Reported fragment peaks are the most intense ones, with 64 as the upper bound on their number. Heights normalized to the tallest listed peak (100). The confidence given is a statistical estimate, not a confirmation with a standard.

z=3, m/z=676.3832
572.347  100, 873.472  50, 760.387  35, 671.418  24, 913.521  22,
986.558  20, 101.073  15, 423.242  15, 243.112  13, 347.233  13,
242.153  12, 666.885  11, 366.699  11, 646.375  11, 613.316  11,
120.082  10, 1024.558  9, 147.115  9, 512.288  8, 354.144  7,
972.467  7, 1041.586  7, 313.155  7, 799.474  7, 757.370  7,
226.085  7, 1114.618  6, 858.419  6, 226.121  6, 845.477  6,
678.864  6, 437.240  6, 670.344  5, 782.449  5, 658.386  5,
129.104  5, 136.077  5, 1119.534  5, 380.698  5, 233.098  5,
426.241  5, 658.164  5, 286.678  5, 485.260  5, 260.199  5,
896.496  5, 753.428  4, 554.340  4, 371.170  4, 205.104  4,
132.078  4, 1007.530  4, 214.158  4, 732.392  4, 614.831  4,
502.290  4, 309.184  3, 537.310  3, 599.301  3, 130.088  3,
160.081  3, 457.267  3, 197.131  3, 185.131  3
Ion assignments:
m/z 147.12: y1 +K
m/z 260.20: y2 +L
m/z 347.23: y3 +S
m/z 572.35: y5 +PQ
m/z 286.68: y5²⁺
m/z 671.42: y6 +V
m/z 799.47: y7 +Q
m/z 913.52: y8 +N
m/z 457.27: y8²⁺
m/z 1041.59: y9 +Q
m/z 185.13: b2 +LA
m/z 485.26: b4 +YH
m/z 613.32: b5 +Q
m/z 760.39: b6 +F
m/z 380.70: b6²⁺
m/z 873.47: b7 +I
m/z 437.24: b7²⁺
m/z 986.56: b8 +I
m/z 1114.62: b9 +Q
m/z 614.83: b10²⁺ +N
m/z 678.86: b11²⁺ +Q
m/z 129.10: y1-H2O
m/z 130.09: y1-NH3
m/z 554.34: y5-H2O
m/z 782.45: y7-NH3
m/z 896.50: y8-NH3
m/z 1024.56: y9-NH3
m/z 512.29: y9-H2O²⁺
m/z 732.39: a6
m/z 845.48: a7
m/z 197.13: internal VP
m/z 214.16: internal IQ-CO
m/z 226.12: internal PQ
m/z 242.15: internal IQ
m/z 243.11: internal QN
m/z 313.16: internal PQS
m/z 371.17: internal QNQ
m/z 426.24: internal PQSL
m/z 101.07: imm Q
m/z 120.08: imm F
m/z 136.08: imm Y
Plausible peptides:
* LAYHQFIIQNQVPQSLK	99%
Formula: C94H147N25O25
Precursor mass error: +13.7 ppm
Backbone bonds with an ion: 13 of 16
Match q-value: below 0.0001
Neutral mass: 2026.128 Da
Stretches of unproven order: L1-A2, Y3-H4, P13-Q14
Likely also present: MTFNTSAYFNR, 2+, precursor 676.32. Ions: b2 233.10, y4 599.30, y6 757.37, y7 858.42, y8 972.47, y9 1119.53

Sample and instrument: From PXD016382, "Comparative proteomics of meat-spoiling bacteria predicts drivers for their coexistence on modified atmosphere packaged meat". The sample: material: bacterial cells; medium: meat simulation medium; time: exponential growth phase. Peptides were produced with trypsin as the protease. Mass spectrometer: Q Exactive HF-X. Fragmentation method: HCD.